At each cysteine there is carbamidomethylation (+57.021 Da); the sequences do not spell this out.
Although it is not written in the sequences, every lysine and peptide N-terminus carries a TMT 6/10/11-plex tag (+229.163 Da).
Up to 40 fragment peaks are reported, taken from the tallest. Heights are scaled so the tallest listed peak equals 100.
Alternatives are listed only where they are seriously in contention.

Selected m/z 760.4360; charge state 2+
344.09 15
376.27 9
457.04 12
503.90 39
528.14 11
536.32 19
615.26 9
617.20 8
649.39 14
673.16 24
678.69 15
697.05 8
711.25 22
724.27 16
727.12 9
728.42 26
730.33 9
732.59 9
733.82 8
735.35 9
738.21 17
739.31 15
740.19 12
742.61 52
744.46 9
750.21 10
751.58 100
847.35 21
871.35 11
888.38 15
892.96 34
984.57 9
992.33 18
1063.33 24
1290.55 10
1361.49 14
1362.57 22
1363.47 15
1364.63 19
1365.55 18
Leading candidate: NLASQQLCK, almost certain
Modifications: only the fixed ones
Theoretical neutral mass: 1518.8594 Da
Precursor mass error: -1.3 ppm
Cleavages seen: 7 of 8
From protein: Calcium channel YVC1 (YVC1, Q12324)
Position in protein: 125-133
Precursor neutral mass: 1518.857 Da
Labelled peaks: precursor-H2O++ (751.58) | y7+ (1063.33) | y2+ (536.32) | y6+ (992.33) | y5-NH3+ (888.38) | b1+ (344.09) | y3+ (649.39) | b2+ (457.04) | b3+ (528.14) | b6+ (871.35) | y1+ (376.27) | b7+ (984.57) | b4+ (615.26)

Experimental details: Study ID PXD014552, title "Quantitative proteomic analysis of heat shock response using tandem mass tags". Biological source: Saccharomyces cerevisiae. Sample details: run type: fraction series; method: TMT 2-plex, multinotch SPS-MS3, Orbitrap Fusion; fraction: fraction 1. Fragment tolerance: 0.5 m/z.